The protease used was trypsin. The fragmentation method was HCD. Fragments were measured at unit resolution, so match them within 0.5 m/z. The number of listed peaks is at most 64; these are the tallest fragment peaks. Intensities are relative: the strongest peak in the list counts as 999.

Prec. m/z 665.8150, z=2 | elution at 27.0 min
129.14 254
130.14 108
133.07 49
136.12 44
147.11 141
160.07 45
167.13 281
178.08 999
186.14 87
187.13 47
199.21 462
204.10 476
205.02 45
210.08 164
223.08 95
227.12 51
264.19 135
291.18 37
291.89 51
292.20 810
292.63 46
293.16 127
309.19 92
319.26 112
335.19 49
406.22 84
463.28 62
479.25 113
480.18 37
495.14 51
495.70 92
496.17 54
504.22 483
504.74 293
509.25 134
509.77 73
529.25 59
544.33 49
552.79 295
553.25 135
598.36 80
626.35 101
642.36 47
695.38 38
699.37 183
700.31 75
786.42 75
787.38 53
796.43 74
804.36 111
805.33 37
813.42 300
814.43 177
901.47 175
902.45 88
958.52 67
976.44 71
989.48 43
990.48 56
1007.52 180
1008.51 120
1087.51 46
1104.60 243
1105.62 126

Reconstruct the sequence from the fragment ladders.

Taking the precursor at m/z 665.8150 with its charge of 2+, we get a neutral mass of 1329.615 Da.

y series, reading in from the C-terminus, initial value water plus a proton (19.018):
y1 147.11: +128.09 = K/Q
y2 204.10: +56.99 = G
y3 319.26: +115.16 = D
y4 479.25: +159.99 = C(+57.02)
y5 642.36: +163.11 = Y
y6 699.37: +57.01 = G
y7 813.42: +114.05 = N
y8 1007.52: +194.10 = H(+57.02)
y9 1104.60: +97.08 = P
Taking the last y ion from MH+ leaves 226.02 = tentatively E + P, or L/I + L/I, order unknown

Reading, N- to C-terminus: [226.02 Da]PH(+57.02)NGYC(+57.02)DG(K/Q) (unresolved stretches are given as masses).

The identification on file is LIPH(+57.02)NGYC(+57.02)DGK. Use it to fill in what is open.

226.02: LI, 226.168 by calculation
Peptide mass: 1329.614 Da (calculated).

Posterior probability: 90%
Fragment annotation: 129.14 = y1-H2O; 136.12 = Imm-Y; 147.11 = y1; 186.14 = y2-H2O; 199.21 = a2; 204.10 = y2; 227.12 = b2; 319.26 = y3; 479.25 = y4; 480.18 = y4 M+1; 504.22 = y8^2; 552.79 = y9^2; 642.36 = y5; 699.37 = y6; 700.31 = y6 M+1; 796.43 = y7-NH3; 813.42 = y7; 814.43 = y7 M+1; 989.48 = y8-H2O; 990.48 = y8-NH3; 1007.52 = y8; 1008.51 = y8 M+1; 1087.51 = y9-NH3; 1104.60 = y9; 1105.62 = y9 M+1